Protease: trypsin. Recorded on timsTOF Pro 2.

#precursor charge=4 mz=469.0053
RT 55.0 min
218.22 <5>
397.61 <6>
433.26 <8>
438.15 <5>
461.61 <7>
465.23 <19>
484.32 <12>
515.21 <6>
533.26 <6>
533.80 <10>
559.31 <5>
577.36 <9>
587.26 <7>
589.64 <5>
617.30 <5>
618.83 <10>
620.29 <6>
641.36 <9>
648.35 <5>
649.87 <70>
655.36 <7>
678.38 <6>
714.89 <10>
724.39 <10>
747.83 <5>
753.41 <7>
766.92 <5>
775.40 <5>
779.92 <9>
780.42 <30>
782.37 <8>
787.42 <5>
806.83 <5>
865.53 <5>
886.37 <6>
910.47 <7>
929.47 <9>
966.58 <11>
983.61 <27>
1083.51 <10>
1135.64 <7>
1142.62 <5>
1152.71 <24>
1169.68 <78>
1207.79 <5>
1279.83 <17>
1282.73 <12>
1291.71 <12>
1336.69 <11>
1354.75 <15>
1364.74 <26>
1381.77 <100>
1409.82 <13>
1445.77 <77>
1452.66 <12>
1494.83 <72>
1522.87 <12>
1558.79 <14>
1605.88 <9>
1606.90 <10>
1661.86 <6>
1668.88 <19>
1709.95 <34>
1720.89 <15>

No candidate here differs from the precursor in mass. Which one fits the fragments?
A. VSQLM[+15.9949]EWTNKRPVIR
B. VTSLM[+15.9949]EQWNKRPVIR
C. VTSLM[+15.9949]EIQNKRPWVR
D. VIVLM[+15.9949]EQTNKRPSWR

A fits best.

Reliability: firm
Marked peaks: y(7)-NH3 2+ at 433.26; y(4) at 484.32; b(10) 2+ at 617.30; y(10)-NH3 2+ at 641.36; y(10) 2+ at 649.87; y(11)-NH3 2+ at 714.89; y(12) 2+ at 779.92; y(7)-NH3 at 865.53; y(8)-NH3 at 966.58; y(8) at 983.61; y(9) at 1169.68; y(11)-CH4SO at 1381.77; y(11) at 1445.77; y(13)-H2O at 1668.88